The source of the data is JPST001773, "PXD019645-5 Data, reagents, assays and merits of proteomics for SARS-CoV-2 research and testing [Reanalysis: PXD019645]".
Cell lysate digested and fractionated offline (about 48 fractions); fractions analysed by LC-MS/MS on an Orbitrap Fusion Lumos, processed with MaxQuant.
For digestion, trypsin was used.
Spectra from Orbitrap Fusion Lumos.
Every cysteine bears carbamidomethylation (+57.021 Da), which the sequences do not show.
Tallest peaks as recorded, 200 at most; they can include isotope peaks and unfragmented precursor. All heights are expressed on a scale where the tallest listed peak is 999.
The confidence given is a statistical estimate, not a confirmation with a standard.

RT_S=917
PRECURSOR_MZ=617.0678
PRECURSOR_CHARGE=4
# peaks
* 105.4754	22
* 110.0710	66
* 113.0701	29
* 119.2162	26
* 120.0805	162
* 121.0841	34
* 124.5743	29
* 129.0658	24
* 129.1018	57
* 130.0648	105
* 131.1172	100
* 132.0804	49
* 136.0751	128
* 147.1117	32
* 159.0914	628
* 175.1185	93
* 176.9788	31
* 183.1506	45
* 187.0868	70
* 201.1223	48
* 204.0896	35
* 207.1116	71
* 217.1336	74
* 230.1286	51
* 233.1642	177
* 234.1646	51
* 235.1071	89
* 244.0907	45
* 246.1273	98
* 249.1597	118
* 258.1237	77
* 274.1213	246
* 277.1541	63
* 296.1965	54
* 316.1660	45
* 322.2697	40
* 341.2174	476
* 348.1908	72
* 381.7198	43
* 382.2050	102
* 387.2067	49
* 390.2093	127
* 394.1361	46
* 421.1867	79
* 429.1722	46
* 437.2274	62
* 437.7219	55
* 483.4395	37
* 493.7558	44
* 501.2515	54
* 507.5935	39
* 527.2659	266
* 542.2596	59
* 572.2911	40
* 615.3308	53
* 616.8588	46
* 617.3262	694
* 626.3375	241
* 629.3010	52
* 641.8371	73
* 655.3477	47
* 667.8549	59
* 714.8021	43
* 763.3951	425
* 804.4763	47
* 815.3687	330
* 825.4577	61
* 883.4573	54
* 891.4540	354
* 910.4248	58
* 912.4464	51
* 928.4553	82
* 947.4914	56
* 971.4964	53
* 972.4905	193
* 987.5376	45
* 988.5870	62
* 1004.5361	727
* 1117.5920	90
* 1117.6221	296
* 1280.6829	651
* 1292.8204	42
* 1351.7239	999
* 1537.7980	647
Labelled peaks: [(175.12, "y1 +R"), (390.21, "y3 +SQ"), (527.27, "y4 +H"), (626.34, "y5 +V"), (763.40, "y6 +H"), (382.21, "y6²⁺"), (891.45, "y7 +Q"), (1004.54, "y8 +L"), (1117.62, "y9 +I"), (1280.68, "y10 +Y"), (1351.72, "y11 +A"), (1537.80, "y12 +W"), (883.46, "y14²⁺ +DI"), (947.49, "y16²⁺ +GA"), (274.12, "b2 +LC"), (387.21, "b3 +L"), (572.29, "b5 +GQ"), (629.30, "b6 +G"), (815.37, "b8 +AD"), (928.46, "b9 +I"), (437.23, "y7-H2O²⁺"), (437.72, "y7-NH3²⁺"), (667.85, "y11-NH3²⁺"), (246.13, "a2"), (129.07, "GA internal"), (207.11, "AY-CO internal"), (230.13, "WA-CO internal"), (235.11, "AY internal"), (244.09, "GAD internal"), (249.16, "YI-CO internal"), (258.12, "WA internal"), (277.15, "YI internal"), (348.19, "AYI internal"), (421.19, "WAY internal"), (110.07, "H immonium"), (136.08, "Y immonium"), (159.09, "W immonium")]
Peptide call: LCLGQGADIWAYILQHVHSQR [99%]
Modifications: only the fixed ones | Formula: C110H169N33O30S | Mass error: -0.5 ppm | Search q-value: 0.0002